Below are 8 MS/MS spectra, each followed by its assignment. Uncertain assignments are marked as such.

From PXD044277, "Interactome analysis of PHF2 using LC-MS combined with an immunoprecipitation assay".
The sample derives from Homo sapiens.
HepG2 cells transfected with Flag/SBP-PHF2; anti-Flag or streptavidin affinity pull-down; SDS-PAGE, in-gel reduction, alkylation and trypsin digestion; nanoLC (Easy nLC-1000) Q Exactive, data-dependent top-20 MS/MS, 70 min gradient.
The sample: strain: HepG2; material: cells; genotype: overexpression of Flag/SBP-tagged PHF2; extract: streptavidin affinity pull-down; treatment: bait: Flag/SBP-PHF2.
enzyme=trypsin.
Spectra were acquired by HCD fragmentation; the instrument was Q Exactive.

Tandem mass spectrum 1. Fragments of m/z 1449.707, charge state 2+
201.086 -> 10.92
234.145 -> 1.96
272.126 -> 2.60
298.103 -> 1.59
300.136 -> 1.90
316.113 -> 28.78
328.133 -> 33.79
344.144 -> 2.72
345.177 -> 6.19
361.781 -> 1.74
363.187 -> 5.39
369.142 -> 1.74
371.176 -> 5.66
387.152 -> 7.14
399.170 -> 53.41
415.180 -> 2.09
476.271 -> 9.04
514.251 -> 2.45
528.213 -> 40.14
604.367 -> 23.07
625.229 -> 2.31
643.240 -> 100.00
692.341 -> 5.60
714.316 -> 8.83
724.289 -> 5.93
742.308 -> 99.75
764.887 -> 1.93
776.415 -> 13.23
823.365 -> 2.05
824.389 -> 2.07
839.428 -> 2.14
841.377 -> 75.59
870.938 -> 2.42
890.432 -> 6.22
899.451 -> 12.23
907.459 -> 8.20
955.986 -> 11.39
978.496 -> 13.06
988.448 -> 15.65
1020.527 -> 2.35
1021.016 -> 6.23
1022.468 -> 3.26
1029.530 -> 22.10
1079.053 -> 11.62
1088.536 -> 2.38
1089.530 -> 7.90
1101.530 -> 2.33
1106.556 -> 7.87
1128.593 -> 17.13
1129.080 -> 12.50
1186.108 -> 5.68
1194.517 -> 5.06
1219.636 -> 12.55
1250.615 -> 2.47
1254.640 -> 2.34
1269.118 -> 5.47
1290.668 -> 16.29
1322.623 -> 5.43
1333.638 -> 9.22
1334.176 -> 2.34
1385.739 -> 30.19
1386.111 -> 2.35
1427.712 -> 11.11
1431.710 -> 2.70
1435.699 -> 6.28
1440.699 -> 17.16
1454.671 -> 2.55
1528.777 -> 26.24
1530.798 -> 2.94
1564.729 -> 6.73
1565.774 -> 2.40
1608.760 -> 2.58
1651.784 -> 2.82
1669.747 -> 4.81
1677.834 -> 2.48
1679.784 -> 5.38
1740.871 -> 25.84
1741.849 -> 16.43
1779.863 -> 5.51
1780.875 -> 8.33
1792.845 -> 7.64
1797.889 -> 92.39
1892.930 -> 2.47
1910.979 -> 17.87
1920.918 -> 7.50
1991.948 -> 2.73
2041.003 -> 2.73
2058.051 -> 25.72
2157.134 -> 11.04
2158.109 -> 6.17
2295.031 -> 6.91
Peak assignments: {"643.240": "b6", "742.308": "b7", "1797.889": "y17", "841.377": "b8", "399.170": "b4", "528.213": "b5", "328.133": "b3", "316.113": "int AED", "1528.777": "y14", "1740.871": "y16", "2058.051": "y19", "604.367": "y5", "1029.530": "y19²⁺", "1910.979": "y18", "1440.699": "p-H2O²⁺", "1128.593": "y21²⁺", "1290.668": "y12", "988.448": "b9", "776.415": "y7", "978.496": "y9", "1219.636": "y11", "899.451": "y17²⁺", "1079.053": "y20²⁺", "955.986": "y18²⁺", "1427.712": "y13", "2157.134": "y20", "201.086": "int AE", "476.271": "y4", "714.316": "a7", "1780.875": "y17-NH3", "907.459": "y8", "1089.530": "y10-NH3", "1106.556": "y10", "1792.845": "b17", "1920.918": "b18", "387.152": "int AAED", "2295.031": "b22", "1021.016": "y19-NH3²⁺", "890.432": "y8-NH3", "345.177": "y3-H2O", "724.289": "b7-H2O", "1186.108": "y22²⁺", "371.176": "a4", "1779.863": "y17-H2O", "363.187": "y3", "1679.784": "b16", "1651.784": "a16", "1991.948": "b19", "2041.003": "y19-NH3", "344.144": "int EDV", "272.126": "int AAE", "1608.760": "b15", "1892.930": "y18-H2O", "1250.615": "y23²⁺", "870.938": "y16²⁺", "1088.536": "y10-H2O", "1020.527": "y19-H2O²⁺", "1101.530": "b10", "625.229": "b6-H2O", "415.180": "int AEDV", "823.365": "b8-H2O", "234.145": "y2", "764.887": "y14²⁺", "300.136": "a3", "298.103": "int AED-H2O"}
Likeliest peptide: C[Pyro-carbamidomethyl]LAAEDVVFIGPDTHAIQAMGDKIESK (0.70); else another sequence or form (0.30)

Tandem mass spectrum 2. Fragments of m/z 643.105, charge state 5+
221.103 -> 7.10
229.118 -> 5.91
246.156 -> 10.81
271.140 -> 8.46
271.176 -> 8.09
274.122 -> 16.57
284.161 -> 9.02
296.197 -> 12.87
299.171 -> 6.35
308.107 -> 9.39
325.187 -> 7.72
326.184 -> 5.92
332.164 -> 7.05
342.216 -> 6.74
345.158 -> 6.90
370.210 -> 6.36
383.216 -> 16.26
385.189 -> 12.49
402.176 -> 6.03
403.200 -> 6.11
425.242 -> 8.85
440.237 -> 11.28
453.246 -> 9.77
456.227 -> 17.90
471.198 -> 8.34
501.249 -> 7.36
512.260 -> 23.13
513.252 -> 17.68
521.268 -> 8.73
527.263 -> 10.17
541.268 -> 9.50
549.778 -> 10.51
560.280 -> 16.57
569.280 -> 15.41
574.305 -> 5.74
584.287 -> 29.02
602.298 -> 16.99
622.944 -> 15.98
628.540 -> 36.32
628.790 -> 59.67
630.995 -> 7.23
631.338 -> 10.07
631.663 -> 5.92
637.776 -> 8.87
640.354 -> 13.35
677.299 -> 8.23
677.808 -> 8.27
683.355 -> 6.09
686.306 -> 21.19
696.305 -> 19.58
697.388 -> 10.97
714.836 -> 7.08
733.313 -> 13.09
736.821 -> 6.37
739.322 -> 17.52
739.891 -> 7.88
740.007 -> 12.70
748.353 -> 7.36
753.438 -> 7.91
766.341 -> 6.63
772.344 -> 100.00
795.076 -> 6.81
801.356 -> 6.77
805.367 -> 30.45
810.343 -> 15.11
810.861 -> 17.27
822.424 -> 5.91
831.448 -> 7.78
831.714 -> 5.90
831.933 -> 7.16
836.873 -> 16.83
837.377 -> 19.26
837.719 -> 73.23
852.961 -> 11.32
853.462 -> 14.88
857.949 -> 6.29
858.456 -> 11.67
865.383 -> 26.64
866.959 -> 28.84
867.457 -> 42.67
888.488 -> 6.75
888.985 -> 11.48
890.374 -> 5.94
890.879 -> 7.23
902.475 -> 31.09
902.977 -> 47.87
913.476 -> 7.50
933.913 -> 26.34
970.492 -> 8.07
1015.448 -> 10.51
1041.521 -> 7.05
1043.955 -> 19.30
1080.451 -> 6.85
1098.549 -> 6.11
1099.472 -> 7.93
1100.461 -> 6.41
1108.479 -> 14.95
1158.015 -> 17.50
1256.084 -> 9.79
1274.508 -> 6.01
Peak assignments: {"772.344": "y12²⁺", "837.719": "y21³⁺", "805.367": "y20³⁺", "584.287": "b7-H2O", "865.383": "y14²⁺", "933.913": "y15²⁺", "512.260": "y4", "696.305": "y17³⁺", "1043.955": "y17²⁺", "837.377": "y13²⁺ 13C", "456.227": "b5-H2O", "739.322": "y18³⁺", "1158.015": "y19²⁺", "602.298": "b7", "836.873": "y13²⁺", "274.122": "int C[Carbamidomethyl]L", "383.216": "y3", "622.944": "y15³⁺", "1108.479": "y18²⁺", "640.354": "y5", "296.197": "int VPV", "385.189": "b4-H2O", "246.156": "y2", "1015.448": "y16²⁺", "527.263": "b6-H2O", "1256.084": "y21²⁺", "425.242": "int PVVE", "521.268": "y8²⁺", "271.140": "int AAAG", "677.299": "y16³⁺", "1099.472": "y18-H2O²⁺", "753.438": "y6", "325.187": "int AGVP", "913.476": "y7", "714.836": "y11²⁺", "1041.521": "y8", "332.164": "b3", "345.158": "int MAAA", "299.171": "int AAGV", "403.200": "b4", "683.355": "b8-H2O", "229.118": "int VE", "574.305": "a7"}
Likeliest peptide: SIMAAAGVPVVEGYHGEDQSD[Carbamidomethyl]QC[Carbamidomethyl]LKEHAR (0.45); else SIMAAAGVPVVEGYHGEDQSDQC[Carbamidomethyl]LKEH[Carbamidomethyl]AR (0.05); else SIMAAAGVPVVEGYHGEDQSDQC[Carbamidomethyl]LKE[Carbamidomethyl]HAR (0.05); else another sequence or form (0.45)
The site of the modification is ambiguous.

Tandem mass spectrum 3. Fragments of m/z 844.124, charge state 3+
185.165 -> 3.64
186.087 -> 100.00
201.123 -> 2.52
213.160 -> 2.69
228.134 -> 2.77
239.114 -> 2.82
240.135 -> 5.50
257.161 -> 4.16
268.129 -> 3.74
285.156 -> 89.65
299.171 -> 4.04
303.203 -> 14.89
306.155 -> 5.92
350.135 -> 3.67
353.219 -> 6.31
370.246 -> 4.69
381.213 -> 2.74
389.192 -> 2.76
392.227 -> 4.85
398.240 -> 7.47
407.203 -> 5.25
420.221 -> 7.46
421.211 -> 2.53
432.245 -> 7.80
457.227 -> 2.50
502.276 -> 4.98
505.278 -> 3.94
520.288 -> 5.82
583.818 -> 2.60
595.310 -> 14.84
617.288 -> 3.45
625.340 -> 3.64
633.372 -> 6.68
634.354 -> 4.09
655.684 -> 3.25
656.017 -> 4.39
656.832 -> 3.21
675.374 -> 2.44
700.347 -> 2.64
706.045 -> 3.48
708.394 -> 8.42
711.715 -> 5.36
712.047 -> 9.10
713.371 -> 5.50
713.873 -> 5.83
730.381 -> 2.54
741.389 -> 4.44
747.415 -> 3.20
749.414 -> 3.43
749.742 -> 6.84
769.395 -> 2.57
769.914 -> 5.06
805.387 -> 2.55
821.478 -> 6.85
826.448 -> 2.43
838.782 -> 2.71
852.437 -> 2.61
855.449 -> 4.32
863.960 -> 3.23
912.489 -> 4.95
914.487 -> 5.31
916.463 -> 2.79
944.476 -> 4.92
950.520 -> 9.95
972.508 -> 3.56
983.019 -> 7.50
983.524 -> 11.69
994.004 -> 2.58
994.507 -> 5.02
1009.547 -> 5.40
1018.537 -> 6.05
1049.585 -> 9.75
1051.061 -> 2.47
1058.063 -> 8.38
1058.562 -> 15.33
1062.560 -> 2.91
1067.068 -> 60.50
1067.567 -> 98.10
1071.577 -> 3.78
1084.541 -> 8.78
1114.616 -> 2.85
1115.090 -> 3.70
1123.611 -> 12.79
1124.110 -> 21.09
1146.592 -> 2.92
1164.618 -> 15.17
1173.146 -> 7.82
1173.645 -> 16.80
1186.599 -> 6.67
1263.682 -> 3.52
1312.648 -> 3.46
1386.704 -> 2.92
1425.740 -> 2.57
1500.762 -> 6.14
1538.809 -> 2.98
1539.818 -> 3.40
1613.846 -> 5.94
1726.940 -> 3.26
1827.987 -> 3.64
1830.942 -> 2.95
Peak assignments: {"186.087": "b2", "1067.567": "y19²⁺ 13C", "285.156": "b3", "1067.068": "y19²⁺", "1124.110": "y20²⁺ 13C", "1173.645": "y21²⁺ 13C", "1058.562": "y19-NH3²⁺", "1164.618": "y21-NH3²⁺", "303.203": "y3", "595.310": "y5", "1123.611": "y20²⁺", "983.524": "y17²⁺ 13C", "950.520": "y8", "1049.585": "y9", "708.394": "y6", "1058.063": "y19-H2O²⁺", "1173.146": "y21²⁺", "432.245": "y4", "983.019": "y17²⁺", "398.240": "b4", "821.478": "y7", "633.372": "int PAHTLL", "1186.599": "y10", "1500.762": "y13", "1018.537": "y18²⁺", "1613.846": "y14", "306.155": "int PAH", "520.288": "int PAHTL", "914.487": "y16²⁺", "407.203": "int PAHT", "370.246": "a4", "741.389": "b14²⁺", "855.449": "b16²⁺", "257.161": "a3", "268.129": "b3-NH3", "1115.090": "y20-NH3²⁺", "350.135": "int YEG", "185.165": "int VL-CO", "1827.987": "y16", "1726.940": "y15", "863.960": "y15²⁺", "1386.704": "y12", "239.114": "int HT", "228.134": "int QV", "381.213": "b4-NH3", "213.160": "int VL", "201.123": "int TV"}
Likeliest peptide: GQVLPAHTLLNTVDVELIYEGVK plus a sodium ion in place of a proton (+21.982 Da), site not determined (0.90)
From protein: Acetyl-CoA carboxylase 1 (ACACA, Q13085)

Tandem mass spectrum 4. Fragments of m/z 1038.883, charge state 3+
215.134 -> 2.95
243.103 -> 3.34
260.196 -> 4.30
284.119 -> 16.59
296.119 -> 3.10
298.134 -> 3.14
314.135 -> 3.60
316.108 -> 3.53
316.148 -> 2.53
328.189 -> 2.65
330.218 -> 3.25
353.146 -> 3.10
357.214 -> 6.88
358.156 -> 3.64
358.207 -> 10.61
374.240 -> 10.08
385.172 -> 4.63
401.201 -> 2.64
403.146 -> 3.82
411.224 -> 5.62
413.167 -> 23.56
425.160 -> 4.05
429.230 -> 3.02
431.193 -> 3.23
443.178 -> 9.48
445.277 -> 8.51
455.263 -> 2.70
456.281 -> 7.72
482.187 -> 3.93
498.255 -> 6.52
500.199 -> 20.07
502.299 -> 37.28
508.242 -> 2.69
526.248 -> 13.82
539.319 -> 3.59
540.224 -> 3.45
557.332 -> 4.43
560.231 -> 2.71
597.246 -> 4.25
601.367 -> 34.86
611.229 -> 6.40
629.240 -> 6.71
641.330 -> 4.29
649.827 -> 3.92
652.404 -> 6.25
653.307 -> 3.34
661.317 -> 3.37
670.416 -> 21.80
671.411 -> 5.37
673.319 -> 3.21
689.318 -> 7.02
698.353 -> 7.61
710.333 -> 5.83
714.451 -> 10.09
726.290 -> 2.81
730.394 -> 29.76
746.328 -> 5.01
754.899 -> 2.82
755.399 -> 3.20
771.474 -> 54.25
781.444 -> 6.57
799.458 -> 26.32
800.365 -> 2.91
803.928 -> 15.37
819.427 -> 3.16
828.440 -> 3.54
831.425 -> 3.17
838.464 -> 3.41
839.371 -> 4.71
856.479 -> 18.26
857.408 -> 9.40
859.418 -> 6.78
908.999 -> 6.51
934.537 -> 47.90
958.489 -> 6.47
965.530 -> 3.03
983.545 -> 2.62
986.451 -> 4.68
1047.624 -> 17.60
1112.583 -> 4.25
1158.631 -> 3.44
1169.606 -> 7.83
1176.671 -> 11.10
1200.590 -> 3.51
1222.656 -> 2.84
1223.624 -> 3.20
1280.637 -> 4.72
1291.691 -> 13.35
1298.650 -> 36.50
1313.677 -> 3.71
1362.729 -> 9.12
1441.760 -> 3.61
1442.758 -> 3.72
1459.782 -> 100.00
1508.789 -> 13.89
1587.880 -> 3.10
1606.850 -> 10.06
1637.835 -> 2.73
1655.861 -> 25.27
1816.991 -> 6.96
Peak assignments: {"1459.782": "y14", "771.474": "y8", "934.537": "y9", "502.299": "y5", "1298.650": "b11", "601.367": "y6", "730.394": "y14²⁺", "799.458": "b7", "1655.861": "b14", "413.167": "int E[Carbamidomethyl]EP", "670.416": "b6", "500.199": "int EPSE[Carbamidomethyl]", "1047.624": "y10", "803.928": "y15²⁺", "1508.789": "b13", "526.248": "int E[Carbamidomethyl]EPL", "1291.691": "y12", "1176.671": "y11", "714.451": "y7", "374.240": "y3", "1606.850": "y15", "1362.729": "y13", "445.277": "y4", "1169.606": "b10", "456.281": "b4", "698.353": "b12²⁺", "689.318": "int PADELY", "1816.991": "y17", "357.214": "b3", "781.444": "b7-H2O", "908.999": "y17²⁺", "958.489": "y26³⁺", "652.404": "b6-H2O", "710.333": "int PSE[Carbamidomethyl]EPL", "1280.637": "b11-H2O", "557.332": "b5", "260.196": "y2", "641.330": "int PLFPAD", "649.827": "b11²⁺", "403.146": "int SE[Carbamidomethyl]E", "1442.758": "y14-NH3", "1441.760": "y14-H2O", "314.135": "int EPS", "539.319": "b5-H2O", "431.193": "int FPAD", "755.399": "b13²⁺ 13C", "819.427": "b14-H2O²⁺", "965.530": "b9-H2O", "754.899": "b13²⁺", "1637.835": "b14-H2O", "455.263": "int PLFP", "328.189": "int LDV", "983.545": "b9"}
Likeliest peptide: KLDVTIEPSE[Carbamidomethyl]EPLFPADELYGIVGANLK (0.40); else KLDVTIEPSEE[Carbamidomethyl]PLFPADELYGIVGANLK (0.35); else another sequence or form (0.25)
The site of the modification is ambiguous.

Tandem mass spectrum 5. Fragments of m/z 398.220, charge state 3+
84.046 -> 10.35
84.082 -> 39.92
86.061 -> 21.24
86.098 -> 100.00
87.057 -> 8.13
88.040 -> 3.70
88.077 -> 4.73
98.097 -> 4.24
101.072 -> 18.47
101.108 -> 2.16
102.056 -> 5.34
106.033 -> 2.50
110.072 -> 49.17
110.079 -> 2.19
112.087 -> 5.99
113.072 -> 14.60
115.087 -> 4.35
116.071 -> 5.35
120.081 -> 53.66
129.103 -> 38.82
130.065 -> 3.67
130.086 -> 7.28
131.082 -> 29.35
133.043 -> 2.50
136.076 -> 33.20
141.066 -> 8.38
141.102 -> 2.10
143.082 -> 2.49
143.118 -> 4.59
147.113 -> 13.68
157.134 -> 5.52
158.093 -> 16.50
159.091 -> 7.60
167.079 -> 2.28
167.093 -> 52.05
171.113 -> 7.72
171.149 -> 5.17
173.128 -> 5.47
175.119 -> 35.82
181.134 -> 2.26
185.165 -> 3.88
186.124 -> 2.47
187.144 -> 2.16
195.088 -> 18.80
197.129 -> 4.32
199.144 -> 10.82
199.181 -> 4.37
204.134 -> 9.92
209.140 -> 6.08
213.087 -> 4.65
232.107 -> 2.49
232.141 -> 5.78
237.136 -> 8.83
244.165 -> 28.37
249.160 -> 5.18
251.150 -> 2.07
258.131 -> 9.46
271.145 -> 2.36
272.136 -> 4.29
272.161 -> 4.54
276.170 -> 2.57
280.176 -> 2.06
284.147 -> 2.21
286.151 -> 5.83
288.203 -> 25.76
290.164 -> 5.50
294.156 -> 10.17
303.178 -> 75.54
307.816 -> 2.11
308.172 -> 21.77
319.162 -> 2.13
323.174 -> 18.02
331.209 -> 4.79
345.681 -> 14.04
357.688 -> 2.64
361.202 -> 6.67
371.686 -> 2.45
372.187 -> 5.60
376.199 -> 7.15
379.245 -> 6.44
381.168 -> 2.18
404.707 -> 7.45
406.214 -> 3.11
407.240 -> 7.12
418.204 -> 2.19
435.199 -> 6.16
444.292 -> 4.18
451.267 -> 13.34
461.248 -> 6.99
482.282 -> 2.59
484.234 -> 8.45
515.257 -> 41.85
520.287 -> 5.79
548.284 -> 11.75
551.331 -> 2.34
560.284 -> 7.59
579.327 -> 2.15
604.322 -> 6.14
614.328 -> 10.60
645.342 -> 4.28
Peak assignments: {"86.098": "imm(L/I)", "303.178": "y2", "110.072": "imm(H)", "515.257": "y4", "175.119": "y1", "131.082": "a1", "244.165": "a2", "308.172": "int IGH", "101.072": "imm(Q)", "158.093": "y1-NH3", "614.328": "y5", "84.046": "imm(Q-NH3)", "294.156": "int GHV", "258.131": "y4²⁺", "404.707": "y7²⁺", "376.199": "y6²⁺", "407.240": "int IGHV", "461.248": "y8²⁺", "112.087": "imm(R-NH3)", "286.151": "y2-NH3", "290.164": "b5²⁺", "272.161": "b2", "88.040": "imm(D)", "551.331": "a5", "418.204": "y3", "579.327": "b5"}
Likeliest peptide: [Carbamidomethyl]-TLIGHVPDQR (0.70); else another sequence or form (0.30)

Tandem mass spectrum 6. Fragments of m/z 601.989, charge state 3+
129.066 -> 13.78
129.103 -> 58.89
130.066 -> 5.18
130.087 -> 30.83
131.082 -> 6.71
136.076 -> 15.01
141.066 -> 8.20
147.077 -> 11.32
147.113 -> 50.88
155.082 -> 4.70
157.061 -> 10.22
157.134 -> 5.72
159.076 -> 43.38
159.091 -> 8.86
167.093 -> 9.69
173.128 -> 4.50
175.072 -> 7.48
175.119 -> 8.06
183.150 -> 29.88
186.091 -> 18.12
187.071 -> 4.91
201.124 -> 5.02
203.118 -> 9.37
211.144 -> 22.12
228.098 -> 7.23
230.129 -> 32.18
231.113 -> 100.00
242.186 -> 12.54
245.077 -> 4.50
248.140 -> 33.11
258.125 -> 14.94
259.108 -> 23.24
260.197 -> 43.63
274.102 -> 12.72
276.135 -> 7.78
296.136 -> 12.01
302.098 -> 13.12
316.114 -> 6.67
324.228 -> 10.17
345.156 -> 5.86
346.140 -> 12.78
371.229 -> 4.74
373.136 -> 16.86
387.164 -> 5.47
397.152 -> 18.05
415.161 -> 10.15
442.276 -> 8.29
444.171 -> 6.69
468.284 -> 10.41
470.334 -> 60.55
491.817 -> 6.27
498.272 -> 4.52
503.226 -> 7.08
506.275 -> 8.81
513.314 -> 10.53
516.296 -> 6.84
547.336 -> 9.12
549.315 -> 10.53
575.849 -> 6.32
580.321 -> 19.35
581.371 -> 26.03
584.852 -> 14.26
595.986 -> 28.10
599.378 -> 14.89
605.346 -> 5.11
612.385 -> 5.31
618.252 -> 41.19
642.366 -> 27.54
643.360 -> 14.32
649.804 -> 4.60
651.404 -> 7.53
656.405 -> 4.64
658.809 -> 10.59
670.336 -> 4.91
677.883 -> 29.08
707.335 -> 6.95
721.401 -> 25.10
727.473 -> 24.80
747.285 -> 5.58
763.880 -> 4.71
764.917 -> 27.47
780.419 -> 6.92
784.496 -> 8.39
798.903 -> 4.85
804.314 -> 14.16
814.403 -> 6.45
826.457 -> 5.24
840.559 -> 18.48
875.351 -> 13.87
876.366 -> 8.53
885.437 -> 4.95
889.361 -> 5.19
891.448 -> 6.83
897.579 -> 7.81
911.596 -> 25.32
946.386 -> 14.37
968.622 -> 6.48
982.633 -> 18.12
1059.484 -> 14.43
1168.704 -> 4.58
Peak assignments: {"470.334": "y4", "129.103": "y1-H2O", "147.113": "y1", "260.197": "y2", "159.076": "int SA", "618.252": "b6-H2O", "248.140": "a2", "130.087": "y1-NH3", "183.150": "int PI-CO", "677.883": "y12²⁺", "595.986": "p-H2O³⁺", "642.366": "y11²⁺", "764.917": "y14²⁺", "581.371": "y5-H2O", "911.596": "y8", "721.401": "y13²⁺", "727.473": "y6", "259.108": "b2-NH3", "211.144": "int PI", "840.559": "y7", "982.633": "y9", "373.136": "int ADE[Carbamidomethyl]", "258.125": "b2-H2O", "599.378": "y5", "1059.484": "b10-H2O", "946.386": "b9-H2O", "584.852": "y10²⁺", "804.314": "b7-H2O", "875.351": "b8-H2O", "302.098": "int DE[Carbamidomethyl]", "346.140": "b3-NH3", "274.102": "int SAD", "242.186": "y2-H2O", "147.077": "int SS-CO", "658.809": "b12-H2O²⁺", "468.284": "int LKEP", "157.061": "int SS-H2O", "324.228": "int PII", "141.066": "int SA-H2O", "276.135": "b2", "175.072": "int SS", "503.226": "b5-H2O", "707.335": "b13-H2O²⁺", "131.082": "int SA-CO", "444.171": "int ADE[Carbamidomethyl]A", "575.849": "y10-H2O²⁺", "491.817": "y9²⁺", "345.156": "b3-H2O", "187.071": "int AD", "371.229": "int LKE", "763.880": "b14-H2O²⁺", "1168.704": "y10"}
Likeliest peptide: QFSSADE[Carbamidomethyl]AALKEPIIK (0.90)
Modified residues: carbamidomethylation on E7 | Share of listed intensity explained: 66% | From protein: Methylcrotonoyl-CoA carboxylase beta chain, mitochondrial (MCCC2, Q9HCC0)

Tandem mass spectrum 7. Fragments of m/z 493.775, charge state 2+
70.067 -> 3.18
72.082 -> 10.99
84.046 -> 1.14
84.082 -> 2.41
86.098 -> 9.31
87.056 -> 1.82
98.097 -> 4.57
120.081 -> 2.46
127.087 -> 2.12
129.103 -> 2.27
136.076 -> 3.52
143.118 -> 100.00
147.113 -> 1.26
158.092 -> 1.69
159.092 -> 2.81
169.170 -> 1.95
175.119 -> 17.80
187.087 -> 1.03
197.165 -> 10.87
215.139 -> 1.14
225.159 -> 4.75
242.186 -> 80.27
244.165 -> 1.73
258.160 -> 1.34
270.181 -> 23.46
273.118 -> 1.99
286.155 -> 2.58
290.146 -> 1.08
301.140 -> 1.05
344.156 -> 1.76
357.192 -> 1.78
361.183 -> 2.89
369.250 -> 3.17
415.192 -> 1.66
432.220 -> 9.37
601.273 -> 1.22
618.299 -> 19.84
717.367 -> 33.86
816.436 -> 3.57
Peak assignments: {"143.118": "a1", "242.186": "a2", "717.367": "y6", "270.181": "b2", "618.299": "y5", "175.119": "y1", "72.082": "imm(V)", "432.220": "y4", "86.098": "imm(L/I)", "816.436": "y7", "369.250": "b3", "361.183": "y3", "159.092": "imm(W)", "286.155": "int VW", "273.118": "y2-NH3", "357.192": "int VWA", "344.156": "y3-NH3", "158.092": "y1-NH3", "415.192": "y4-NH3", "258.160": "int VW-CO", "601.273": "y5-NH3", "290.146": "y2", "301.140": "y5-NH3²⁺"}
Likeliest peptide: [Carbamidomethyl]-LVVWAADR (0.90)
Modified residues: carbamidomethylation on the N-terminus | Share of listed intensity explained: 88% | From protein: Methylcrotonoyl-CoA carboxylase subunit alpha, mitochondrial (MCCC1, Q96RQ3)

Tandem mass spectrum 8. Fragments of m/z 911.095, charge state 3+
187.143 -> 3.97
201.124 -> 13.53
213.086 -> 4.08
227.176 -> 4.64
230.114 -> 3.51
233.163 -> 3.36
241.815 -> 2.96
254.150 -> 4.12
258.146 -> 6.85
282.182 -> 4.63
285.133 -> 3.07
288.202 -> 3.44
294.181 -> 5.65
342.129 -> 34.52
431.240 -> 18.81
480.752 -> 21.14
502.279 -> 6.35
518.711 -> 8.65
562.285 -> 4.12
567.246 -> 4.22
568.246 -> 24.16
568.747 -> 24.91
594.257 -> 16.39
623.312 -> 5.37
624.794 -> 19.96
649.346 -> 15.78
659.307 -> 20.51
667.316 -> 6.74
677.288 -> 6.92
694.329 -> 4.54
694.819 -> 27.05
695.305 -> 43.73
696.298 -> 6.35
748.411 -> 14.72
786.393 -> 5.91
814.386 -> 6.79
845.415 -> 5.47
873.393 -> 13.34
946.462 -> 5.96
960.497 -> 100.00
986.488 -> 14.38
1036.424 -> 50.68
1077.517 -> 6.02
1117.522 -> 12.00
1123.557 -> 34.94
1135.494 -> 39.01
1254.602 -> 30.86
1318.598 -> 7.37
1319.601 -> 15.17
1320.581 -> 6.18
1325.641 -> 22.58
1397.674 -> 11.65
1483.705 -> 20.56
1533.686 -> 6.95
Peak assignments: {"960.497": "y8", "1036.424": "b9", "695.305": "b6", "1135.494": "b10", "1123.557": "y9", "342.129": "int PED", "1254.602": "y10", "694.819": "b13-H2O²⁺", "568.747": "b10²⁺ 13C", "568.246": "b10²⁺", "1325.641": "y11", "480.752": "y8²⁺", "1483.705": "y13", "659.307": "b12-H2O²⁺", "624.794": "b11²⁺", "431.240": "y3", "594.257": "b5", "649.346": "y5", "748.411": "y6", "201.124": "int VT", "518.711": "b9²⁺", "677.288": "b6-H2O", "502.279": "y4", "294.181": "y2", "562.285": "y9²⁺", "213.086": "int PD", "230.114": "int SAA"}
Likeliest peptide: [Acetyl]-HGEEVTPEDVLSAAMYPDVFAHFK (0.80); else another sequence or form (0.20)